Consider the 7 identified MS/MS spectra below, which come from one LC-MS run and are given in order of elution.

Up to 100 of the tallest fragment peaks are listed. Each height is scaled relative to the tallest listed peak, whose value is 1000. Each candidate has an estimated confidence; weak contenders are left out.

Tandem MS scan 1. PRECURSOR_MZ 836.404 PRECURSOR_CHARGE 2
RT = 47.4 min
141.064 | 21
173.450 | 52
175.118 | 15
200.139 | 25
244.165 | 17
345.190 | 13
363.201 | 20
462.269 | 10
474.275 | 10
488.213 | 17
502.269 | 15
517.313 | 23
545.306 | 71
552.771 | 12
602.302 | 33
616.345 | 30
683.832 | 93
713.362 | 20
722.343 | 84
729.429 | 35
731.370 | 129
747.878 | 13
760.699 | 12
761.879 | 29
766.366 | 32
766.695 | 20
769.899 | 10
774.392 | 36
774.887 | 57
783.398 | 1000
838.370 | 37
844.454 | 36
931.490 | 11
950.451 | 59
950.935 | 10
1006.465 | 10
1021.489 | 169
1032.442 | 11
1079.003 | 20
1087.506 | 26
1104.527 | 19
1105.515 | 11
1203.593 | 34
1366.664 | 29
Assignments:
m/z 1021.489: y10
m/z 722.343: b6
m/z 950.451: b8
m/z 1203.593: y12-CH4SO
m/z 1366.664: y13-CH4SO
m/z 1104.527: y11-CH4SO
m/z 175.118: y1
Likeliest peptide: [Acetyl]-AKYVM[Oxidation]ALDSGTTSNR (confidence 85%)
Mods: acetylation on the N-terminus and oxidation on M5 | Calculated mass: 1670.7934 Da

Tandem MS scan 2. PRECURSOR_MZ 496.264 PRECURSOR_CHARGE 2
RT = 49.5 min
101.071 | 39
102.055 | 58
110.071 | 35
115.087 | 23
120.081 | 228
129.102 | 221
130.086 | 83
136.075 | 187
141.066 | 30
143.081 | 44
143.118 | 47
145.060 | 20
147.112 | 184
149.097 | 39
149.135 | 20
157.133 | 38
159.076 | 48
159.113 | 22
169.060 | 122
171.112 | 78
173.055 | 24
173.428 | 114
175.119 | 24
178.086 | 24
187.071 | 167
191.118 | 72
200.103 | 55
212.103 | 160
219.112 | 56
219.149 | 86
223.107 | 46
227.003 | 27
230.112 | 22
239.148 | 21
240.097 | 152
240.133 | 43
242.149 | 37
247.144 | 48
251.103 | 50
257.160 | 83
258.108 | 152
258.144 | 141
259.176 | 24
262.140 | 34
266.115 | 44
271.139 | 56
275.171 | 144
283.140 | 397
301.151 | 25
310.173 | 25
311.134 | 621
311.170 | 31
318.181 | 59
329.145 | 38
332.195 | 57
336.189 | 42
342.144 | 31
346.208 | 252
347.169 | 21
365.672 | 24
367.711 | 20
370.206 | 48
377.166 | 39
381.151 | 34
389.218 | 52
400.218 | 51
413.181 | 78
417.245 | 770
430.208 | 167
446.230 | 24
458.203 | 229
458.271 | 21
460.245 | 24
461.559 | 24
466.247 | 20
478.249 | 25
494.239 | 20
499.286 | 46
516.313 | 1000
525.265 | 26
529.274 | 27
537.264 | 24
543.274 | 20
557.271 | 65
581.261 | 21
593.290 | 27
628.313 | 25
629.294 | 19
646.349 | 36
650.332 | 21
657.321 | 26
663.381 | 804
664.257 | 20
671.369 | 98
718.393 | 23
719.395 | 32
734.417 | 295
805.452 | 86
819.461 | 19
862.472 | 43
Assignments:
m/z 516.313: y5
m/z 663.381: y6
m/z 417.245: y4
m/z 311.134: b4-H2O
m/z 734.417: y7
m/z 346.208: y3
m/z 458.203: b5-H2O
m/z 120.081: imm. F
m/z 129.102: y1-H2O
m/z 147.112: y1
m/z 187.071: b2
m/z 240.097: b3-H2O
m/z 258.108: b3
m/z 275.171: y2
m/z 258.144: y2-NH3
m/z 169.060: b2-H2O
m/z 219.149: internal FV-CO
m/z 805.452: y8
m/z 257.160: y2-H2O
m/z 130.086: y1-NH3
m/z 171.112: internal VA
m/z 191.118: internal AF-CO
m/z 557.271: b6-H2O
m/z 318.181: internal AFV
m/z 102.055: a1
m/z 332.195: y6^2
m/z 219.112: internal AF
m/z 271.139: internal AAQ
m/z 200.103: internal AQ
m/z 389.218: internal AAFV
m/z 400.218: y4-NH3
m/z 159.076: a2
m/z 247.144: internal FV
m/z 370.206: internal VAAQ
m/z 143.118: internal VA-CO
m/z 499.286: y5-NH3
m/z 143.081: internal AA
m/z 862.472: y9
m/z 101.071: imm. Q
m/z 329.145: b4
m/z 242.149: internal VAA
m/z 646.349: y6-NH3
m/z 628.313: b7-H2O
m/z 301.151: a4
m/z 115.087: internal AA-CO
m/z 230.112: a3
m/z 347.169: internal GAAF
m/z 367.711: y7^2
Likeliest peptide: EGAAFVAAQK (confidence 99%)
Mods: none | Calculated mass: 990.5134 Da | Protein match: Aspartate carbamoyltransferase (pyrB, A0ABV1DF15)

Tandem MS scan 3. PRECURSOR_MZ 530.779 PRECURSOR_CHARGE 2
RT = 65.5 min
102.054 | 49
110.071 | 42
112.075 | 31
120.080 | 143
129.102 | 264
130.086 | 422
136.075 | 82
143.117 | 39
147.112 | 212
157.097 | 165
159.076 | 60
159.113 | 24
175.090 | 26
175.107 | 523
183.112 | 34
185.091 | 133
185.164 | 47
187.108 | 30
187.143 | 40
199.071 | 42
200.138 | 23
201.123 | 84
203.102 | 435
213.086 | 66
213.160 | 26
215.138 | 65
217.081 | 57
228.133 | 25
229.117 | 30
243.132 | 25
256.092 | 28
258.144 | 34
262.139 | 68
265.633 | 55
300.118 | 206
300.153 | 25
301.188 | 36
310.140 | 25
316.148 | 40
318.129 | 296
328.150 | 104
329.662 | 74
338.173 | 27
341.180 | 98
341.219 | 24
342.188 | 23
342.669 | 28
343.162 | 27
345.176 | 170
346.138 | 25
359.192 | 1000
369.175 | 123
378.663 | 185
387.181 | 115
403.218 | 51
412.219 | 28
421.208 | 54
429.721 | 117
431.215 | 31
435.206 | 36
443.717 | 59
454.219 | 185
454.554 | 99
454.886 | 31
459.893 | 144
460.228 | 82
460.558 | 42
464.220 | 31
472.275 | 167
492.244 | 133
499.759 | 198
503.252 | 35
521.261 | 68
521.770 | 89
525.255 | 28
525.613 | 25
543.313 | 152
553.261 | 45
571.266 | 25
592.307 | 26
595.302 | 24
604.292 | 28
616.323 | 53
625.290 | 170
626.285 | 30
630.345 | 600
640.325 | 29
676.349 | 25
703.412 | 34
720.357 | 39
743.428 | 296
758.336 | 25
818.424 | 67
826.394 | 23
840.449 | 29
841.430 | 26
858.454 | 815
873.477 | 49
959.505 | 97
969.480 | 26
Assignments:
m/z 359.192: y3
m/z 858.454: y8
m/z 630.345: y6
m/z 175.107: a2
m/z 203.102: b2
m/z 130.086: y1-NH3
m/z 743.428: y7
m/z 318.129: b3
m/z 129.102: y1-H2O
m/z 147.112: y1
m/z 300.118: b3-H2O
m/z 472.275: y4
m/z 543.313: y5
m/z 185.091: b2-H2O
m/z 341.180: y3-H2O
m/z 959.505: y9
m/z 521.770: parent-H2O^2
m/z 201.123: internal LS
m/z 262.139: y2
m/z 213.086: internal PD
m/z 159.076: internal SA
m/z 217.081: internal TD
m/z 403.218: a4
m/z 199.071: internal TD-H2O
m/z 316.148: internal DLS
m/z 183.112: internal LS-H2O
m/z 431.215: b4
m/z 229.117: internal DL
m/z 840.449: y8-H2O
m/z 841.430: y8-NH3
m/z 571.266: b6-H2O
Likeliest peptide: TTDLSALPDK (confidence 99%)
Mods: none | Calculated mass: 1059.5448 Da | Protein match: NLPA lipoprotein (CLOSTASPAR_03653, C0D313)

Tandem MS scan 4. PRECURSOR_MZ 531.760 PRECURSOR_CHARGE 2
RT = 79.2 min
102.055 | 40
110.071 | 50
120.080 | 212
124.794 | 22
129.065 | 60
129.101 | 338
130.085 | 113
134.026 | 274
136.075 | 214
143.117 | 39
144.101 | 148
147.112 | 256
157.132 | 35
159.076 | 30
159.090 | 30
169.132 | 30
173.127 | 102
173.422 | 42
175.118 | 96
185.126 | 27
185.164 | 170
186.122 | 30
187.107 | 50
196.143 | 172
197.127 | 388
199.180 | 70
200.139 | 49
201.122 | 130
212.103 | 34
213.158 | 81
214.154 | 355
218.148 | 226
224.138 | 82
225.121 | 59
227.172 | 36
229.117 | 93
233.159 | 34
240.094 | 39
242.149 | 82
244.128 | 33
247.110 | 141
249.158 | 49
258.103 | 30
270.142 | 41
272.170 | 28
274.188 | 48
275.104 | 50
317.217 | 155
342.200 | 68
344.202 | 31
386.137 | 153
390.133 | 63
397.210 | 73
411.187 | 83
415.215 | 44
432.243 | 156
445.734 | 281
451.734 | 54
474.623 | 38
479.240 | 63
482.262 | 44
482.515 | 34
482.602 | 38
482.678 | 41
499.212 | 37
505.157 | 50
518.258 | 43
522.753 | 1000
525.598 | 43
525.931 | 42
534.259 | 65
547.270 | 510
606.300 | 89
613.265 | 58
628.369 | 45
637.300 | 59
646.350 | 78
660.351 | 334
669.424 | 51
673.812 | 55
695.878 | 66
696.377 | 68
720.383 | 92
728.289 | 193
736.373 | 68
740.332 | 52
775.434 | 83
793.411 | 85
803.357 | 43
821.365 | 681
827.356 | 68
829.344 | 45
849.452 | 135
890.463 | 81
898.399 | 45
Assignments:
m/z 522.753: parent-H2O^2
m/z 821.365: y7
m/z 547.270: y5
m/z 214.154: a2
m/z 129.101: y1-H2O
m/z 660.351: y6
m/z 147.112: y1
m/z 218.148: y2
m/z 728.289: b6-H2O
m/z 432.243: y4
m/z 317.217: y3
m/z 386.137: b3-NH3
m/z 247.110: internal IC[+58.0055]-CO
m/z 201.122: y2-NH3
m/z 130.085: y1-NH3
m/z 229.117: internal LD
m/z 411.187: y7^2
m/z 224.138: b2-H2O
m/z 242.149: b2
m/z 827.356: b7-H2O
m/z 390.133: internal C[+58.0055]LD
m/z 225.121: b2-NH3
m/z 613.265: b5-H2O
m/z 505.157: internal C[+58.0055]LDD
m/z 275.104: internal IC[+58.0055]
m/z 200.139: y2-H2O
m/z 898.399: b8-H2O
m/z 415.215: y4-NH3
m/z 803.357: y7-H2O
Likeliest peptide: QIC[+58.0055]LDDVAK (confidence 90%)

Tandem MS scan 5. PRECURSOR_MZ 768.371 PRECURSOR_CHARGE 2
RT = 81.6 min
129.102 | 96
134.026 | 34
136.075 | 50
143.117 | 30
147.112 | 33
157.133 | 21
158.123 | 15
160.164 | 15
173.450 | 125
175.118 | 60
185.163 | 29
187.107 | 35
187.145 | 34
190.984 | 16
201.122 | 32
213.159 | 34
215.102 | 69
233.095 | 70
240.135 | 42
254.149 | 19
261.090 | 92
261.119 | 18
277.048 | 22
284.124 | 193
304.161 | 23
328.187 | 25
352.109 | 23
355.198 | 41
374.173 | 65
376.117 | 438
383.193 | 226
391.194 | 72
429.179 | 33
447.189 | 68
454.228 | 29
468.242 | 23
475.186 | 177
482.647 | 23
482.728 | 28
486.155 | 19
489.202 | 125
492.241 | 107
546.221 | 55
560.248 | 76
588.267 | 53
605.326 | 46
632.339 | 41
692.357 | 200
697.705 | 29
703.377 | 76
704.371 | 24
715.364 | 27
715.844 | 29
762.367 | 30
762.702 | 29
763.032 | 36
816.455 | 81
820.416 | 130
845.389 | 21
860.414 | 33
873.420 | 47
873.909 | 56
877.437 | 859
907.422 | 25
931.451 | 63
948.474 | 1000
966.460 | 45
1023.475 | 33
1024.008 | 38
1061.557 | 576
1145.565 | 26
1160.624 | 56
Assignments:
m/z 948.474: y9
m/z 877.437: y8
m/z 1061.557: y10
m/z 376.117: b3
m/z 692.357: y6
m/z 475.186: b4
m/z 820.416: y7
m/z 489.202: internal DC[+58.0055]VI
m/z 492.241: y4
m/z 261.090: internal C[+58.0055]V
m/z 391.194: y3
m/z 233.095: internal C[+58.0055]V-CO
m/z 215.102: b2
m/z 447.189: a4
m/z 374.173: internal C[+58.0055]VI
m/z 931.451: y9-NH3
m/z 175.118: y1
m/z 1160.624: y11
m/z 588.267: b5
m/z 605.326: y5
m/z 187.107: a2
m/z 213.159: internal VI
m/z 860.414: y8-NH3
m/z 201.122: internal SI
m/z 185.163: internal VI-CO
m/z 304.161: y2
m/z 277.048: internal DC[+58.0055]
Likeliest peptide: VDC[+58.0055]VIAGQSITSER (confidence 90%)

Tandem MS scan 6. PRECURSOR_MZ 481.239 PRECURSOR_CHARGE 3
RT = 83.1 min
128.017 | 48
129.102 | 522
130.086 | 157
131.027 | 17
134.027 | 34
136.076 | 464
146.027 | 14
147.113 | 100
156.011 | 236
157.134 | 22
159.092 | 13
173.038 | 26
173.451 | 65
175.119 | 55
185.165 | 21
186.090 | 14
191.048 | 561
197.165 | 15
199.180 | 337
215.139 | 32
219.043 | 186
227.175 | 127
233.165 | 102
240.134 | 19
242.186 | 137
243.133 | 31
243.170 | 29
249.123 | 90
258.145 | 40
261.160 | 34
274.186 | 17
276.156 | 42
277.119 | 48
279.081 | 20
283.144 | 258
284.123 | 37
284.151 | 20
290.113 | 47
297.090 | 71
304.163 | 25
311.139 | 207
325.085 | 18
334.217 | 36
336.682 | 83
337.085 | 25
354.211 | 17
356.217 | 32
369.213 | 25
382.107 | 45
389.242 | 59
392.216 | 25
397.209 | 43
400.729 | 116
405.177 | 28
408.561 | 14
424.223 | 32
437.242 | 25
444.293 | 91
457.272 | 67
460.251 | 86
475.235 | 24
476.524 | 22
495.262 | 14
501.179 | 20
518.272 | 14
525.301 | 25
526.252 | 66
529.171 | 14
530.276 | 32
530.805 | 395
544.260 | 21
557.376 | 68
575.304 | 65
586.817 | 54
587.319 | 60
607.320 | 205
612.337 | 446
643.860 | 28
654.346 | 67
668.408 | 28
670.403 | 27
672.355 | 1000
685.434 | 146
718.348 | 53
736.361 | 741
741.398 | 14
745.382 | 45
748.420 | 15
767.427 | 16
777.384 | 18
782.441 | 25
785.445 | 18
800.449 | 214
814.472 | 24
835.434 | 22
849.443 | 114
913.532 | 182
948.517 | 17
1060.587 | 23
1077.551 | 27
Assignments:
m/z 672.355: y6
m/z 191.048: a2
m/z 129.102: y1-H2O
m/z 136.076: imm. Y
m/z 612.337: y10^2
m/z 530.805: y9^2
m/z 283.144: internal YF-CO
m/z 800.449: y7
m/z 311.139: internal YF
m/z 219.043: b2
m/z 913.532: y8
m/z 130.086: y1-NH3
m/z 242.186: internal LK
m/z 400.729: y7^2
m/z 233.165: internal FL-CO
m/z 147.113: y1
m/z 336.682: y6^2
m/z 297.090: internal C[+58.0055]Y-CO
m/z 654.346: y6-H2O
m/z 457.272: y8^2
m/z 526.252: internal PGEIE
m/z 575.304: y5
m/z 389.242: y3
m/z 382.107: b3
m/z 397.209: internal PGEI
m/z 276.156: y2
m/z 258.145: y2-H2O
m/z 284.123: internal PGE
m/z 261.160: internal FL
m/z 215.139: internal EI-CO
m/z 424.223: internal YFL
m/z 243.133: internal EI
m/z 782.441: y7-H2O
m/z 392.216: y7-NH3^2
m/z 475.235: parent-H2O^3
m/z 501.179: a4
m/z 325.085: internal C[+58.0055]Y
m/z 529.171: b4
m/z 408.561: y10^3
Likeliest peptide: GC[+58.0055]YFLKPGEIEK (confidence 90%)

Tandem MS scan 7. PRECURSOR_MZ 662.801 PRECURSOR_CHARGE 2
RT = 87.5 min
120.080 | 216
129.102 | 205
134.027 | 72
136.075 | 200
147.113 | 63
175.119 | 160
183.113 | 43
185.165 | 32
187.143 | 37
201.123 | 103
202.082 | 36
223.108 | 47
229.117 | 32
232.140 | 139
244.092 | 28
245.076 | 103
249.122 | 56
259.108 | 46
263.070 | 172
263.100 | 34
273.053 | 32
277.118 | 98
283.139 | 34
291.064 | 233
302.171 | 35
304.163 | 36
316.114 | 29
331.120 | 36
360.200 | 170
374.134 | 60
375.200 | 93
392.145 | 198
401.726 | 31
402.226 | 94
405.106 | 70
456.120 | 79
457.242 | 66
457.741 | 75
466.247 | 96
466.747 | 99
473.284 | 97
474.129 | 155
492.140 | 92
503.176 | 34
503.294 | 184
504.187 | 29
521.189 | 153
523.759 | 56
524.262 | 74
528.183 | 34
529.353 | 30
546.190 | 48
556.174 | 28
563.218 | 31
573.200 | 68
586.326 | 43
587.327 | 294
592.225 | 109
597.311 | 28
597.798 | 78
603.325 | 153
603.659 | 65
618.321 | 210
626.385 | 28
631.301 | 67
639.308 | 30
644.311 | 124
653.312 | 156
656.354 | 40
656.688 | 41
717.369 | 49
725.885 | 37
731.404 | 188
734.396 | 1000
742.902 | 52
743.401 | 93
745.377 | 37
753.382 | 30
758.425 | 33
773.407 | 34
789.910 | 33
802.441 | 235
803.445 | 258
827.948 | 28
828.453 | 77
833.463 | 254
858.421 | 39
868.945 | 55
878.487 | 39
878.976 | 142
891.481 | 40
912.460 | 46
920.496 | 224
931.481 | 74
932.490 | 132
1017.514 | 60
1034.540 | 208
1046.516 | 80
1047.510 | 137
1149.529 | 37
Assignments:
m/z 734.396: y6
m/z 587.327: y5
m/z 833.463: y7
m/z 291.064: b2
m/z 920.496: y8
m/z 120.080: imm. F
m/z 1034.540: y9
m/z 263.070: a2
m/z 360.200: y3
m/z 175.119: y1
m/z 474.129: b4-H2O
m/z 232.140: y2
m/z 473.284: y4
m/z 375.200: internal FNI
m/z 492.140: b4
m/z 134.027: a1
m/z 405.106: b3
m/z 573.200: b5-H2O
m/z 1017.514: y9-NH3
m/z 717.369: y6-NH3
m/z 273.053: b2-H2O
Likeliest peptide: C[+58.0055]ENSVFNIQGR (confidence 90%)

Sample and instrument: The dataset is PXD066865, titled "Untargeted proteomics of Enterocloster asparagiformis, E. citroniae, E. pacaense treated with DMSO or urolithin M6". Sample details: material: cell lysate; treatment: vehicle (DMSO); time: 4 h. Protease: trypsin. Mass spectrometer used: Orbitrap Fusion.